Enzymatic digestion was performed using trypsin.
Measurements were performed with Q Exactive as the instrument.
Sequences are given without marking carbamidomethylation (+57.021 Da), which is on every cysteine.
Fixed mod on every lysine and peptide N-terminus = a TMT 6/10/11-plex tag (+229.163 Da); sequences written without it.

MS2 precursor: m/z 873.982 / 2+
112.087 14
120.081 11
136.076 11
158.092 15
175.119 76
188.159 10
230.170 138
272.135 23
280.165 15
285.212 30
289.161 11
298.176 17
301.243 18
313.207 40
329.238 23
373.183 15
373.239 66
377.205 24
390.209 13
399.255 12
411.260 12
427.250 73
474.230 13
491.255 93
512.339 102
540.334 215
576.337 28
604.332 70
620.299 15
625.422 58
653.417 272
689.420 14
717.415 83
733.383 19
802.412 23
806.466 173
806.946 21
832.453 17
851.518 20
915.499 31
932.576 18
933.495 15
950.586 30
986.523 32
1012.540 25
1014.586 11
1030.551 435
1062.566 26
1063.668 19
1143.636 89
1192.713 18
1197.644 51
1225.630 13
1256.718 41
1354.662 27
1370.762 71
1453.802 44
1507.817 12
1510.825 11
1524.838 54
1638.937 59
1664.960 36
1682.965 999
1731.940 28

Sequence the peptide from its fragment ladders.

For the precursor at m/z 873.982 in charge state 2+, the neutral mass is 1745.949 Da.

Stepping through the y ions from the C-terminus, beginning from water plus a proton (19.018):
y1 175.119: +156.101 = R
y2 289.161: +114.042 = N
y3 390.209: +101.048 = T
y5 620.299: +230.090 = a gap that could be E + T, or M + V
y6 733.383: +113.084 = L/I
y7 832.453: +99.070 = V
y8 933.495: +101.042 = T
y9 1030.551: +97.056 = P
y10 1143.636: +113.085 = L/I
y12 1370.762: +227.126 = a gap that could be A + R, or L/I + N, or Q + V
Delta (MH+ - last y): 376.19 = M(+15.99) with the terminal +229.16

The b-ion series, read from the N-terminus, with a start of 1.007 (one proton):
b1 377.205: +376.198 = M(+15.99) with the terminal +229.16
b3 604.332: +227.127 = a gap that could be A + R, or L/I + N, or Q + V
b4 717.415: +113.083 = L/I
b ion 1014.586: +297.171 = a gap (residues unknown)
b ion 1256.718: +242.132 = a gap that could be E + L/I

Between the cleavages of b 1256.718 and y 620.299, by the precursor mass: 129.05 = E
Between the cleavages of b 1256.718 and y 390.209, by the precursor mass: 101.04 = T

Combined: M[+15.9949](227.127 Da)LPTVLETTNR. These steps give only the mass of each gap. L stands for leucine or isoleucine, which have the same mass.

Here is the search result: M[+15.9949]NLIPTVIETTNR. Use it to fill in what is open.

The gap of 227.127 is NL, calculated 227.127.
The whole peptide comes to 1745.955 Da, against 1745.949 measured.

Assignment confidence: near certain
Explained peaks:
mz,ion
112.087,immonium R-NH3
158.092,y1-NH3
175.119,y1
230.170,cleaved tag
272.135,y2-NH3
280.165,internal PTV-H2O
289.161,y2
298.176,internal PTV
373.183,y3-NH3
377.205,b1
390.209,y3
411.260,internal IPTV
427.250,b2-CH4SO
540.334,b3-CH4SO
576.337,a3
604.332,b3
620.299,y5
653.417,b4-CH4SO
689.420,a4
717.415,b4
733.383,y6
832.453,y7
851.518,b6-CH4SO
933.495,y8
950.586,b7-CH4SO
1012.540,y9-H2O
1014.586,b7
1030.551,y9
1063.668,b8-CH4SO
1143.636,y10
1192.713,b9-CH4SO
1256.718,b9
1370.762,y12